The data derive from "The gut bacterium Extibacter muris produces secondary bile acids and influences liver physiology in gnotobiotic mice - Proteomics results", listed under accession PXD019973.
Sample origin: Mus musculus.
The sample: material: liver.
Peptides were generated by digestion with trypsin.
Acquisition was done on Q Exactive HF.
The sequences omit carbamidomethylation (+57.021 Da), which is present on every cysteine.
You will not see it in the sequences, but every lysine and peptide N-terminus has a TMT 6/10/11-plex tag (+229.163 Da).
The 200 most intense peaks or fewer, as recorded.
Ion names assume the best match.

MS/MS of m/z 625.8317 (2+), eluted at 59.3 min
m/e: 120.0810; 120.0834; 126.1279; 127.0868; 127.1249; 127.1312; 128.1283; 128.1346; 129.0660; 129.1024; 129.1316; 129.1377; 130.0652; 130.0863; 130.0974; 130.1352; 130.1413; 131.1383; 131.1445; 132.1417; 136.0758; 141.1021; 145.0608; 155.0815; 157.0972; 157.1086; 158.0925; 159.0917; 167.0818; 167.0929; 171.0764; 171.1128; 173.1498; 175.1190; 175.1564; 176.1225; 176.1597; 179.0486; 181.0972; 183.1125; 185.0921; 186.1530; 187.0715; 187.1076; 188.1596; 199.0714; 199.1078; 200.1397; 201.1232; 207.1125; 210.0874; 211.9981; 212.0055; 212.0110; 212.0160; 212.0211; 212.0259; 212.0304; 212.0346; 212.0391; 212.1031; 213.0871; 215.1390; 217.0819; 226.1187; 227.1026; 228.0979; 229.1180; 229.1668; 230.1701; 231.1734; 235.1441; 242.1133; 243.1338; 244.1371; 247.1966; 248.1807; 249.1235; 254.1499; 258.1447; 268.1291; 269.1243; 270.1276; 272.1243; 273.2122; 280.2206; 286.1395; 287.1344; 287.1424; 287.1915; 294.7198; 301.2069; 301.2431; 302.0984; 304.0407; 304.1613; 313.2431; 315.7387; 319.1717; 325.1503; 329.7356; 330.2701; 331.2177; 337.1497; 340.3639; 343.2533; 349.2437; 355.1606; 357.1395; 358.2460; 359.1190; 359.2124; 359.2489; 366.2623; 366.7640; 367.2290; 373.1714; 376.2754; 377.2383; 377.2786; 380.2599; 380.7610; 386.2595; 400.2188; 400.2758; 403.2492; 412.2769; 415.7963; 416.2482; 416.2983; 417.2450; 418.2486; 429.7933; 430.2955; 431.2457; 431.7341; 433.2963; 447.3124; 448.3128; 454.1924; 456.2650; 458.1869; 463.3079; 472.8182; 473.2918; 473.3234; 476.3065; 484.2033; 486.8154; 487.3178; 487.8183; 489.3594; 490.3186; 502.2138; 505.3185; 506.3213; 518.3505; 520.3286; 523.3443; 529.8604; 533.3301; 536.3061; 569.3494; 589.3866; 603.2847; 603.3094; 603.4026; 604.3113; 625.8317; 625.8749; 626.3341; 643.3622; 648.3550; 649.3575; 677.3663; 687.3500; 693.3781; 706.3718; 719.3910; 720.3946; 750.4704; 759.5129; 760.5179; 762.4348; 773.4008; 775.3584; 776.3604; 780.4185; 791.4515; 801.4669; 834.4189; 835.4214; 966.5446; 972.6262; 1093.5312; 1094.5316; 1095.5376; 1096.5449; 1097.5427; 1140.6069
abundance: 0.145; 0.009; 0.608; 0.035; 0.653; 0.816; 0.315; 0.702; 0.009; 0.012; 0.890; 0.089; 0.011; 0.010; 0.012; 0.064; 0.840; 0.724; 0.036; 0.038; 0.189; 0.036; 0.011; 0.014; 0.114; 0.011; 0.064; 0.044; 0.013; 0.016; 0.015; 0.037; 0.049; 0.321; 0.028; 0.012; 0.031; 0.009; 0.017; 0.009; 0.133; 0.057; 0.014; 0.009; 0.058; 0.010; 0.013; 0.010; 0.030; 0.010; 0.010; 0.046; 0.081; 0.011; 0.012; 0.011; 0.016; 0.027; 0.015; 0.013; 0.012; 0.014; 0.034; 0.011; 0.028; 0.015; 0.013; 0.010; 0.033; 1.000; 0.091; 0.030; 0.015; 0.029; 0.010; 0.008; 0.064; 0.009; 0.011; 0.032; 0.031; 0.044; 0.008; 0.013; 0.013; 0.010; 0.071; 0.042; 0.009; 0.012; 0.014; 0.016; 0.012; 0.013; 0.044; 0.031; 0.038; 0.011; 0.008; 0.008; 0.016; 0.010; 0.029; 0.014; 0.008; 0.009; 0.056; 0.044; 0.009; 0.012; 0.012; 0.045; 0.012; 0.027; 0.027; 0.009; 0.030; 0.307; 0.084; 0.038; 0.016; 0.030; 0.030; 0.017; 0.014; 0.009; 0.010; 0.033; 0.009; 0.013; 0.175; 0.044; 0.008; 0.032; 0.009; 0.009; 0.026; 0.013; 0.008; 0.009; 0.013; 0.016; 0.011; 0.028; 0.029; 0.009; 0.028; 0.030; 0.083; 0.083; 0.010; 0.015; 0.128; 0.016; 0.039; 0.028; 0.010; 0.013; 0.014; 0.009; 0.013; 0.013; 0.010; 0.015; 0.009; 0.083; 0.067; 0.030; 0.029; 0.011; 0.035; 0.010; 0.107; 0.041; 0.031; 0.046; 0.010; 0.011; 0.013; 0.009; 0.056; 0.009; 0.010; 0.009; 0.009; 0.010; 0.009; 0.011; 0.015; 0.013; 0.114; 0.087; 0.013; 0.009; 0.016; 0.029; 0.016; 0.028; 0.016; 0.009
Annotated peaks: 175.12 y_1 +R, 304.16 y_2 +E, 417.25 y_3 +L, 603.31 y_5 +AD, 775.36 y_7 +GD, 377.24 b_1 +F, 476.31 b_2 +V, 533.33 b_3 +G, 648.36 b_4 +D, 719.39 b_5 +A, 834.42 b_6 +D, 157.11 y_1-H2O, 158.09 y_1-NH3, 287.13 y_2-NH3, 400.22 y_3-NH3, 349.24 a_1, 625.83 precursor++, 272.12 internal VGD, 302.10 internal DAD, 359.12 internal GDAD, 120.08 imm(F), 230.17 intact tag, 126.13 reporter, 127.12 reporter, 127.13 reporter, 128.13 reporter, 128.13 reporter, 129.13 reporter, 129.14 reporter, 130.14 reporter, 130.14 reporter, 131.14 reporter, 131.14 reporter, 132.14 reporter isotope, 176.12 y_1 isotope, 231.17 intact tag isotope, 418.25 y_3 isotope, 604.31 y_5 isotope, 626.33 precursor++ isotope, 649.36 b_4 isotope, 720.39 b_5 isotope, 776.36 y_7 isotope, 835.42 b_6 isotope
Candidates:
1) FVGDADLER (prob. 99%)
Elemental formula: C52[13C]4H88N13[15N]O18
Calculated monoisotopic mass: 1249.6506 Da
Error: -1.4 ppm
Intensity explained: 68%
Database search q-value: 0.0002
Order taken from the database: none